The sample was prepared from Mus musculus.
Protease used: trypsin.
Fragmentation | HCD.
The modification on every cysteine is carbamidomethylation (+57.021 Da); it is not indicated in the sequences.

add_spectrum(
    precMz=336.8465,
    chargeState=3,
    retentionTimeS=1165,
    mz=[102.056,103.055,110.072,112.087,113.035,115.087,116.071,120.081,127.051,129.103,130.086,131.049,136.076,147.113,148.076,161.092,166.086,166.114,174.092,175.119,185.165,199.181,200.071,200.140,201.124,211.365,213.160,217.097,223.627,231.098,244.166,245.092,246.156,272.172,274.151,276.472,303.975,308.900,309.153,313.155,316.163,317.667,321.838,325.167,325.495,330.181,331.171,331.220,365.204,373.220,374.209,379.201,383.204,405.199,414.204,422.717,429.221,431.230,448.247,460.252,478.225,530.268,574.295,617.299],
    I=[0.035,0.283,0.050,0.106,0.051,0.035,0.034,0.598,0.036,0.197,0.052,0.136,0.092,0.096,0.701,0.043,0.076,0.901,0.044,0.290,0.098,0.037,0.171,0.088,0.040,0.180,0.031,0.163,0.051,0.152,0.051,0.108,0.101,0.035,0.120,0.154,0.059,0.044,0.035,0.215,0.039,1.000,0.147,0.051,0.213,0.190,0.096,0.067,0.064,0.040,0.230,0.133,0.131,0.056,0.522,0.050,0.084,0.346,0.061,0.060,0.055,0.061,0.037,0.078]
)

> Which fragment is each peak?
y1 +R (175.12), y2 +R (331.22), y2 2+ (166.11), y3 2+ +D (223.63), y4 2+ +T (274.15), y5 2+ +S (317.67), y6 2+ +I (374.21), y7 2+ +N (431.23), y3-NH3 (429.22), y4-NH3 (530.27), y5-NH3 (617.30), y5-NH3 2+ (309.15), y6-H2O 2+ (365.20), y7-NH3 2+ (422.72), b2-NH3 (245.09), p-NH3 3+ (331.17), int(IS) (201.12), R-NH3 immonium (112.09), F immonium (120.08)

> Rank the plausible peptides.
FNISTDRR (confident, 99%)

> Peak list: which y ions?
y1, y2, y3, y4, y5, y6 and y7.

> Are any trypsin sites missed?
1 altogether: after R7.

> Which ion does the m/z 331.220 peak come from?
The ion observed at m/z 331.220 is y2. It represents the last 2 residues (RR), charge 1+.